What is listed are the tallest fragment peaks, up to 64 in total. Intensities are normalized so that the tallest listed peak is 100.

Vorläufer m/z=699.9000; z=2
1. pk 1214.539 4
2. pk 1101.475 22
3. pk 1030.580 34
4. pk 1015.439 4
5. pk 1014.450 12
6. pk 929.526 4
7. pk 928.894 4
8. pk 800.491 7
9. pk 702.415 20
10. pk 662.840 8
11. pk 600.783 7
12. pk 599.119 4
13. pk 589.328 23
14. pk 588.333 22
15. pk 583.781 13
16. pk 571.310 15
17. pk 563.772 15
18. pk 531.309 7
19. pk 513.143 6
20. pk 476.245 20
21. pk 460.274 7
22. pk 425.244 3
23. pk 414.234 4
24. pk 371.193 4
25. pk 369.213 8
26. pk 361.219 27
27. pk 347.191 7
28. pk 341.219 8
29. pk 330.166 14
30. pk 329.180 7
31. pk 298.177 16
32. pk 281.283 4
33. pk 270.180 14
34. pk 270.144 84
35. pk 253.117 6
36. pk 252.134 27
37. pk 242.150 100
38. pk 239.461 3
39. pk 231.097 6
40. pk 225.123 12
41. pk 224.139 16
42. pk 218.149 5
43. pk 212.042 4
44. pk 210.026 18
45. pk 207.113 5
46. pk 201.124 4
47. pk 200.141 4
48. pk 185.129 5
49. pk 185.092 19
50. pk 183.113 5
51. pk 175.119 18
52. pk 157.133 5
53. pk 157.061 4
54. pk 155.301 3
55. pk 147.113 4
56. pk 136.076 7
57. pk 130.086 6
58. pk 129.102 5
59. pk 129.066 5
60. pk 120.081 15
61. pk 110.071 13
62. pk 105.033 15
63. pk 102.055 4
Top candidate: [Acetyl]-NLVTEVLGALEAK (probable, 90%)
Elemental formula: C62H107N15O21; Calculated mass: 1397.7766 Da; Mass error: +6.3 ppm; Explained intensity: 54%; Bonds covered: 11 of 12; Species: Homo sapiens; Neutral mass: 1397.785 Da; Order taken from the database: V6-L7
Assigned peaks: {"102.06": "imm. E", "129.07": "a1", "129.10": "y1-H2O", "130.09": "y1-NH3", "147.11": "y1", "157.06": "b1", "157.13": "internal-AL-CO", "185.13": "internal-AL", "200.14": "y2-H2O", "201.12": "y2-NH3", "218.15": "y2", "231.10": "internal-TE", "242.15": "a2", "252.13": "b2-H2O", "253.12": "b2-NH3", "270.14": "b2", "270.18": "internal-VLG", "329.18": "y3-H2O", "330.17": "y3-NH3", "341.22": "a3", "347.19": "y3", "369.21": "b3", "371.19": "internal-GALE", "460.27": "y4", "531.31": "y5", "571.31": "y6-NH3", "588.33": "y6", "800.49": "y8", "929.53": "y9", "1030.58": "y10"}

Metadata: The sample comes from Homo sapiens. enzyme=trypsin. Fragmentation technique: HCD.